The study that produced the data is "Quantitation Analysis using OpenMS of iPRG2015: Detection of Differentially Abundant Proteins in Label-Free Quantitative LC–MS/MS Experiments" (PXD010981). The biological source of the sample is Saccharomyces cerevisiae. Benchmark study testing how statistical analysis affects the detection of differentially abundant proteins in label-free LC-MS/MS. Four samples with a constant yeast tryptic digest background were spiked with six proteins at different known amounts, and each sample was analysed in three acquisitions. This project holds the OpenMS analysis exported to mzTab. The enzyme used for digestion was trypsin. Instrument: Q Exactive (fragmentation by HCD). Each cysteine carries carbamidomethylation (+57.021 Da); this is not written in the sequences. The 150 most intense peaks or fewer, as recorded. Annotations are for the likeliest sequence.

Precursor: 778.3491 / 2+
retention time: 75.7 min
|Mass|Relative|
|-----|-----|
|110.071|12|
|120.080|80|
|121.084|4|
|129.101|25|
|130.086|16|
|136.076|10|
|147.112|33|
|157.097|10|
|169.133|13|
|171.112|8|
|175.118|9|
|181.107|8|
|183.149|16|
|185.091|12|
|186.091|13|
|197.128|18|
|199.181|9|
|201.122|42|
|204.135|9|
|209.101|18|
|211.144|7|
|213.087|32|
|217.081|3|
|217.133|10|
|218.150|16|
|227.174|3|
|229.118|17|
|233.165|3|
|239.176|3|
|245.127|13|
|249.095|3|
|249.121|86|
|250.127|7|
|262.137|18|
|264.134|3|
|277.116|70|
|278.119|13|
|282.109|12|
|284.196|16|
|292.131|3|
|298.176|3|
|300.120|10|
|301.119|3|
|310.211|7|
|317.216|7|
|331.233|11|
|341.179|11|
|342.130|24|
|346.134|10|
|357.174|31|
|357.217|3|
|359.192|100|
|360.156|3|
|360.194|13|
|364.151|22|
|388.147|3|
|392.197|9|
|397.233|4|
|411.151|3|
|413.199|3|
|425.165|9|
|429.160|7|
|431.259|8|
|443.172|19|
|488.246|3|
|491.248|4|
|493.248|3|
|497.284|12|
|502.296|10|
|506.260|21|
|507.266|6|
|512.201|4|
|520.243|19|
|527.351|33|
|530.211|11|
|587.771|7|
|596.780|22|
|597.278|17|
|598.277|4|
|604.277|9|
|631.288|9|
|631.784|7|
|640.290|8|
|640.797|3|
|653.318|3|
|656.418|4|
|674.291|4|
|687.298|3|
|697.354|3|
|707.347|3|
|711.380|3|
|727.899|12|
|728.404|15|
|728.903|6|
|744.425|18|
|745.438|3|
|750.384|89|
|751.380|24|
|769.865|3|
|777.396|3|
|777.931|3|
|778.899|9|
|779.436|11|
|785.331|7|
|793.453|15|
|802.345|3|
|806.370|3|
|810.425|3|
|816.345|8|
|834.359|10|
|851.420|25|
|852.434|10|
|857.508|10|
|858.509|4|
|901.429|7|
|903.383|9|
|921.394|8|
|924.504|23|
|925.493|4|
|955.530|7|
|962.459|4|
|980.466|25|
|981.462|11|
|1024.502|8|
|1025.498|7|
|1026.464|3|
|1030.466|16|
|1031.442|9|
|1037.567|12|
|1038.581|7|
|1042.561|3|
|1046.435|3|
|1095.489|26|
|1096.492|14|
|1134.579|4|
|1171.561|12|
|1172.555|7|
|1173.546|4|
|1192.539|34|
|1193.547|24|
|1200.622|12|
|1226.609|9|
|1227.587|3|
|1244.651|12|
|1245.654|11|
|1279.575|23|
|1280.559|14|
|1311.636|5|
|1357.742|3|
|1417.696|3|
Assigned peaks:
147.112: y1 +K
262.137: y2 +D
359.192: y3 +P
506.260: y4 +F
653.318: y5 +F
750.384: y6 +P
851.420: y7 +T
980.466: y8 +E
1095.489: y9 +D
1192.539: y10 +P
596.780: y10 2+
1279.575: y11 +S
640.290: y11 2+
277.116: b2 +FE
364.151: b3 +S
903.383: b8
129.101: y1-H2O
130.086: y1-NH3
341.179: y3-H2O
488.246: y4-H2O
962.459: y8-H2O
587.771: y10-H2O 2+
631.288: y11-H2O 2+
346.134: b3-H2O
249.121: a2
157.097: internal SP-CO
185.091: internal SP
213.087: internal PD
217.081: internal ES
217.133: internal PF-CO
245.127: internal PF
342.130: internal PDE
360.156: internal FPD
392.197: internal PFF
429.160: internal ESPD
443.172: internal PDET
687.298: internal PDETPF
120.080: imm F
121.084: imm F M+1
250.127: a2 M+1
278.119: b2 M+1
360.194: y3 M+1
507.266: y4 M+1
597.278: y10 2+ M+1
631.784: y11-H2O 2+ M+1
640.797: y11 2+ M+1
981.462: y8 M+1
1096.492: y9 M+1
1193.547: y10 M+1
Leading candidate: FESPDETPFFPDK
Est. probability: 99%
Chemical formula: C73H98N14O24; Calculated mass: 1554.6878 Da; Precursor error: -2.7 ppm; Share of listed intensity explained: 54%; Organism: Saccharomyces cerevisiae; Residues whose order the peaks leave open: F1-E2